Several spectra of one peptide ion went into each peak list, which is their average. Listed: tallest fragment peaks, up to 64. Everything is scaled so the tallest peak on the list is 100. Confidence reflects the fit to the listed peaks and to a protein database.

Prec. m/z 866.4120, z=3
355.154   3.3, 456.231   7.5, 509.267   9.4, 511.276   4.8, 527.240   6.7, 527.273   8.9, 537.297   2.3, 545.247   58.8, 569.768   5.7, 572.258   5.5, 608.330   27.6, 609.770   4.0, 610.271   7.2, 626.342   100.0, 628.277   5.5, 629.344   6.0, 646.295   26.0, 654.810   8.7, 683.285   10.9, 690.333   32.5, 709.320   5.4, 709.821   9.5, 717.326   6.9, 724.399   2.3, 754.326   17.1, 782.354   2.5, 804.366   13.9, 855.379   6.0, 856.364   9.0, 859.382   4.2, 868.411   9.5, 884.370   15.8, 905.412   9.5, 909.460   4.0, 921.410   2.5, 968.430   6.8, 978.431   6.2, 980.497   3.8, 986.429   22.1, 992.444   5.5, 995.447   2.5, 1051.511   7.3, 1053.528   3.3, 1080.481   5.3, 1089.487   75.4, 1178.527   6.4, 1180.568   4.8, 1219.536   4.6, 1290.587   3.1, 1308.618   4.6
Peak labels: 646.295 y6 | 717.326 y7 +A | 804.366 y8 +S | 905.412 y9 +T | 992.444 y10 +S | 1089.487 y11 +P | 545.247 y11²⁺ | 609.770 y12²⁺ +E | 709.320 y14²⁺ +QA | 986.429 y20²⁺ | 1178.527 y24²⁺ | 527.273 b6 | 626.342 b7 +V | 909.460 b10 +PGE | 980.497 b11 +A | 1051.511 b12 +A | 1180.568 b13 +E | 1308.618 b14 +Q | 628.277 y6-H2O | 509.267 b6-H2O | 608.330 b7-H2O | 1290.587 b14-H2O | 355.154 int(PGEA)
Shortlist: {"VAAPTSVPGEAAEQAEPSTSAPESGEK": "99%"}
Molecular formula: C108H173N29O45
Calculated monoisotopic mass: 2596.2140 Da
Order not fixed by the main ion series: V1-A3, P4-S6, P8-E10, P22-K27

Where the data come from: The sample was prepared from Zea mays. MS2 fragmentation method: CID.